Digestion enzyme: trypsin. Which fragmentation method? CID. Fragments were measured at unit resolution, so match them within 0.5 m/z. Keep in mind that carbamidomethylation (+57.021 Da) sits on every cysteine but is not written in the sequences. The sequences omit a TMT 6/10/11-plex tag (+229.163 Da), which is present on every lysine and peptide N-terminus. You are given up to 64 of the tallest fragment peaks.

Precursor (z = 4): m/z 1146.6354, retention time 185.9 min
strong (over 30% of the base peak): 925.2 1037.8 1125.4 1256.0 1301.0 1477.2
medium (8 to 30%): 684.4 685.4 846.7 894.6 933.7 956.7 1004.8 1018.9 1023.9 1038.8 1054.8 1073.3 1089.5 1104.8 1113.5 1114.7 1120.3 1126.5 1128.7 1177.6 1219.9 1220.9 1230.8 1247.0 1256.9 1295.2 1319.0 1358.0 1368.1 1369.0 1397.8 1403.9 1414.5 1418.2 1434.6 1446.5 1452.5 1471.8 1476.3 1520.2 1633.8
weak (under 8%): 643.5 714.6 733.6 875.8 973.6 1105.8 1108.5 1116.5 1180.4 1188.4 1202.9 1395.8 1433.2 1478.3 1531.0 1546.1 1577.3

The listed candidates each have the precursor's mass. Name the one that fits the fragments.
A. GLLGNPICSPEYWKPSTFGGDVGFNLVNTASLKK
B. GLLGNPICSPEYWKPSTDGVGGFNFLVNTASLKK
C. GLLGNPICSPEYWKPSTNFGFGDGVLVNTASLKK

A, namely GLLGNPICSPEYWKPSTFGGDVGFNLVNTASLKK. Tally of matched b and y ions: 34 for A, 30 for B and 28 for C.

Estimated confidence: very strong, 99%
Fragment ions: 733.6 y2 +KK, 846.7 y3 +L, 933.7 y4 +S, 1004.8 y5 +A, 1219.9 y7 +NT, 1319.0 y8 +V, 1546.1 y10 +NL, 875.8 y12²⁺ +GF, 925.2 y13²⁺ +V, 1113.5 y17²⁺, 1256.0 y20²⁺ +PST, 1434.6 y21²⁺ +K, 956.7 y21³⁺, 1018.9 y22³⁺ +W, 1073.3 y23³⁺ +Y, 1177.6 y26³⁺ +SPE, 1230.8 y27³⁺ +C, 1301.0 y29³⁺ +PI, 1358.0 y31³⁺ +GN, 1395.8 y32³⁺ +L, 1433.2 y33³⁺ +L, 684.4 b5, 894.6 b7 +PI, 1054.8 b8 +C, 1531.0 b12, 1037.8 b14²⁺ +WK, 1180.4 b17²⁺ +PST, 1368.1 b21²⁺, 1418.2 b22²⁺ +V, 1446.5 b23²⁺ +G, 1520.2 b24²⁺ +F, 1633.8 b26²⁺ +NL, 1202.9 y7-NH3, 685.4 b5 iso1, 1220.9 y7 iso1